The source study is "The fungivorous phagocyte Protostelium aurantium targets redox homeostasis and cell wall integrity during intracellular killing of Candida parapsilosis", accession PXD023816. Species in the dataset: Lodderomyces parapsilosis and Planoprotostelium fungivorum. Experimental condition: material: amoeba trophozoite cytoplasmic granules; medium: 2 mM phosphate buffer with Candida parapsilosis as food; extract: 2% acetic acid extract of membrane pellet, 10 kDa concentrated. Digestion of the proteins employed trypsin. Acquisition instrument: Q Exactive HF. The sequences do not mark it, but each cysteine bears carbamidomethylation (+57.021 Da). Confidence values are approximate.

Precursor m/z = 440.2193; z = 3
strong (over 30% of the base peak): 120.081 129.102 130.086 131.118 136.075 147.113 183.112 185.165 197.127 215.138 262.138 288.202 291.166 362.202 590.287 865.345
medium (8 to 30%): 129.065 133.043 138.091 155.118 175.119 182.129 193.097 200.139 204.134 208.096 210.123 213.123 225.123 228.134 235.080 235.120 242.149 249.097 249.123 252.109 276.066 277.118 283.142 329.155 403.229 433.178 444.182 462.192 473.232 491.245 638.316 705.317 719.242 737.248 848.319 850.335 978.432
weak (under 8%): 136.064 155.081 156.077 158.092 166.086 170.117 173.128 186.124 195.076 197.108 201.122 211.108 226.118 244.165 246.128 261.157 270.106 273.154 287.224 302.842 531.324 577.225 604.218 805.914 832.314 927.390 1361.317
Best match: IQVLCDGRDDK, probability 99%
Molecular formula: C53H91N17O20S
Calculated mass: 1317.6347 Da
Mass error: +1.0 ppm
Intensity explained: 27%
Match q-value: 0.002
From protein: EGF-like domain-containing protein (PROFUN_05107, A0A2P6NRX5)
What each peak is: y1-H2O+ 129.102, y1-NH3+ 130.086, immonium C(cam) 133.043, y1+ 147.113, b2-NH3+ 225.123, b2+ 242.149, y2+ 262.138, int(DGR) 329.155, y7++ 433.178, int(DGRD) 444.182, y5+ 590.287, y6+ 705.317, y7-NH3+ 848.319, y7+ 865.345, y8+ 978.432